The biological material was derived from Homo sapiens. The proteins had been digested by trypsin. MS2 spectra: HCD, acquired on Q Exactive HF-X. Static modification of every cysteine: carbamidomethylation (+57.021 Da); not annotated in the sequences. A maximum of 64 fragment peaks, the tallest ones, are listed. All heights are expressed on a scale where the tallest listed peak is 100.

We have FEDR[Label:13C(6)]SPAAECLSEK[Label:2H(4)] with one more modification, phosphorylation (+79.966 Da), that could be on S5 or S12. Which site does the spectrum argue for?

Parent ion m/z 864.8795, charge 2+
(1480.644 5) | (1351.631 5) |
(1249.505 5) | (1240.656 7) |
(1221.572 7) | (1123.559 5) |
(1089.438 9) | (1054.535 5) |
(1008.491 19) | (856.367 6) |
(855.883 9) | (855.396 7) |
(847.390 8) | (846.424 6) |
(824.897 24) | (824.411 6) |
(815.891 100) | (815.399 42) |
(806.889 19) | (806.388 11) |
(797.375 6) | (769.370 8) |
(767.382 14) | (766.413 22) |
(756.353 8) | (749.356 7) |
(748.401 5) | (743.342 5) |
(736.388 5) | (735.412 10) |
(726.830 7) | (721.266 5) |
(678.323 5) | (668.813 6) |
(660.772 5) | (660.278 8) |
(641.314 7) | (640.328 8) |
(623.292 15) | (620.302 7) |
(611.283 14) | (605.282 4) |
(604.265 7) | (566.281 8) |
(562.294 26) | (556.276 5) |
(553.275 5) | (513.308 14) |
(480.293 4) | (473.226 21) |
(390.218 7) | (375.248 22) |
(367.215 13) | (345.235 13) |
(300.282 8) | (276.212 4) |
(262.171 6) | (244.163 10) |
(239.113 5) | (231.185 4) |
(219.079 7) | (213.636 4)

The assignment to S5 agrees with y(3) at 367.215, y(9) at 1008.491 and b(9) at 1089.438, while the assignment to S12 does not. The site turns out to be S5: FEDR[Label:13C(6)]S[Phospho]PAAECLSEK[Label:2H(4)].

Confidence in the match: 99%
Fragment annotation: y(2)-18 (262.171) | y(3) (367.215) | y(4) (480.293) | b(5)-98 (623.292) | y(5) (640.328) | b(5) (721.266) | y(12)^2 (726.830) | y(6) (769.370) | precursor-98^2 (815.891) | precursor-18^2 (855.883) | precursor-17^2 (856.367) | y(9) (1008.491) | b(9) (1089.438) | b(13)-98 (1480.644)